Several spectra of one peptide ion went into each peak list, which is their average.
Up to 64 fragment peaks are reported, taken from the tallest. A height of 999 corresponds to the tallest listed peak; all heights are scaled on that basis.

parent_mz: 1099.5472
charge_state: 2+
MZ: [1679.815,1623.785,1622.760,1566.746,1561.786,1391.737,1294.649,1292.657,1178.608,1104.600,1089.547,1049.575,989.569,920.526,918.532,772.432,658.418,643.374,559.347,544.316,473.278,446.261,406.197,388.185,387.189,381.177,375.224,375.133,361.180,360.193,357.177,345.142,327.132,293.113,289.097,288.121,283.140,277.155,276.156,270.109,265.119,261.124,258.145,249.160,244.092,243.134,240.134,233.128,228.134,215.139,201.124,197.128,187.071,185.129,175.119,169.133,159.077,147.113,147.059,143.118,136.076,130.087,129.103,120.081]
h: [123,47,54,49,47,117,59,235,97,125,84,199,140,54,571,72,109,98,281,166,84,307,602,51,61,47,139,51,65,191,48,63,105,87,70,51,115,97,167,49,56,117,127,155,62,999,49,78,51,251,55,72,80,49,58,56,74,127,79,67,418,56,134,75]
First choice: IEYLGGC(+71.04)VNEMPYVLAVEK
Confidence: near certain, 99%
Modified residues: propionamide on C7 | Molecular formula: C99H156N22O30S2 | Organism: Escherichia coli | Residues whose order the peaks leave open: I1-E2, G5-C7, P12-Y13
Ion assignments: {"b2": 243.134, "b3": 406.197, "y8": 918.532, "imm Y": 136.076, "y4": 446.261, "y5": 559.347, "a2": 215.139, "y11": 1292.657, "y9": 1049.575, "internal PYV": 360.193, "y2": 276.156, "internal PYVLA": 544.316, "internal YL-CO": 249.160, "y3": 375.224, "y1-H2O": 129.103, "y2-H2O": 258.145, "y1": 147.113, "y15": 1679.815, "internal PY": 261.124, "y12": 1391.737, "y6": 658.418, "internal PYVLAV": 643.374, "y10": 1178.608, "internal YL": 277.155, "internal EY": 293.113, "internal PYVL": 473.278, "internal PY-CO": 233.128, "internal GGC(+71.04)": 289.097, "internal NE": 244.092, "y1-NH3": 130.087, "internal EY-CO": 265.119, "internal NEM": 375.133, "internal LGG": 228.134, "b3-H2O": 388.185, "internal LA": 185.129}

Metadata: Source species: Escherichia coli. Fragmentation technique: HCD.